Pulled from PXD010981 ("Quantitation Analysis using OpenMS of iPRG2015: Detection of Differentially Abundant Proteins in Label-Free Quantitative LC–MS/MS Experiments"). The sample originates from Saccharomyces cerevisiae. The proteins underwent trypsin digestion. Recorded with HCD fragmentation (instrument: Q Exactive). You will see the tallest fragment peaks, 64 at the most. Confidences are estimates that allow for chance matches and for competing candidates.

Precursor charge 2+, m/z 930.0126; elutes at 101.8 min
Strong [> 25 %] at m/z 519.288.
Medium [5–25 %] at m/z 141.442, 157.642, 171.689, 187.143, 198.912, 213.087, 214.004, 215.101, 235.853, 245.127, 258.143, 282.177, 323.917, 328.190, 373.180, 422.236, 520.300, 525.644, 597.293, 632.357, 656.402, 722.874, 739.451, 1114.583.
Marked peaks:
215.101,b2
245.127,internal PF
258.143,y2-NH3
328.190,b3
422.236,y3
519.288,y4
1114.583,b10
Proposed sequence: [Acetyl]-ATIEDIKETALIPFQK
P(correct): 90%
Mods: acetylation on the N-terminus
Monoisotopic mass: 1858.0088 Da
Explained intensity: 48%
Bonds covered: 5 of 15
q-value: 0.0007
Taxon: Saccharomyces cerevisiae
Observed mass: 1858.011 Da